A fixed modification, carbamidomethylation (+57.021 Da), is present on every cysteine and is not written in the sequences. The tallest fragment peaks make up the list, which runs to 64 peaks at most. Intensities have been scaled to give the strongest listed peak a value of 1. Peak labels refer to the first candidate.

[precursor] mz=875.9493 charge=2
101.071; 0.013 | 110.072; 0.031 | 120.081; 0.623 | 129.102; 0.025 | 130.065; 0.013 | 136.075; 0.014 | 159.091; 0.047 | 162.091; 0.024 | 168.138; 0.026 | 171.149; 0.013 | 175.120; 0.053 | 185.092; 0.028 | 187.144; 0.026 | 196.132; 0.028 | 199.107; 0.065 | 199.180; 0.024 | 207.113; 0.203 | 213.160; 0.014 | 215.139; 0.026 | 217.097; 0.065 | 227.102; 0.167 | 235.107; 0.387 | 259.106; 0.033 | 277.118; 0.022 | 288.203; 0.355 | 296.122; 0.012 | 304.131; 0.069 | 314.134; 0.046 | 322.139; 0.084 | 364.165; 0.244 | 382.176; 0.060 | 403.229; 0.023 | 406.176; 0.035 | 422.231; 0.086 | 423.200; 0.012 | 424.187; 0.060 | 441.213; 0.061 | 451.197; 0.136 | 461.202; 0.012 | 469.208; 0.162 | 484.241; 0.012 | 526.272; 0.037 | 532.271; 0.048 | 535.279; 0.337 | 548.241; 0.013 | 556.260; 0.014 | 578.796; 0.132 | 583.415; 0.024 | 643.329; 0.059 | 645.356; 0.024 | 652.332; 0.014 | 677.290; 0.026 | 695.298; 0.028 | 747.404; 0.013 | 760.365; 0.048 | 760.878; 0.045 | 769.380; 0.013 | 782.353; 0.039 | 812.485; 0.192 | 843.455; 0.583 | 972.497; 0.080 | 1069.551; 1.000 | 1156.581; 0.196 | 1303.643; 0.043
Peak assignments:
y(1): 175.120
y(2): 288.203
y(3): 403.229
y(4): 532.271
y(5): 645.356
y(7): 843.455
y(7)²⁺: 422.231
y(8): 972.497
y(9): 1069.551
y(9)²⁺: 535.279
y(10): 1156.581
y(10)²⁺: 578.796
y(11): 1303.643
y(11)²⁺: 652.332
y(13)²⁺: 769.380
y(9)-H2O²⁺: 526.272
y(11)-H2O²⁺: 643.329
int(SP): 185.092
int(TL-CO): 187.144
int(PT): 199.107
int(FS-CO): 207.113
int(TL): 215.139
int(FS-H2O): 217.097
int(PE): 227.102
int(FS): 235.107
int(SPE-H2O): 296.122
int(SFS-H2O): 304.131
int(SPE): 314.134
int(SFS): 322.139
int(FSF-H2O): 364.165
int(FSF): 382.176
int(FSPE): 461.202
int(FSFS): 469.208
int(PTLED): 556.260
immonium F: 120.081
Hits:
#1 GRFSFSPEPTLEDIR 0.90
Mods: none
Monoisotopic mass: 1749.8686 Da
Share of listed intensity explained: 83%
Bond coverage: 11 of 14
Source protein: dCTP pyrophosphatase 1 (DCTPP1, Q9H773)
Position in protein: 21-35
Order not shown by the fragments: G1-R2, F3-S4, P9-T10

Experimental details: Sampled organism(s): Homo sapiens. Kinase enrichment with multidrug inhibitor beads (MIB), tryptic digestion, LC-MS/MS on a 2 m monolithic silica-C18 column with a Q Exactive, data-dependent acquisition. Fragmentation: HCD.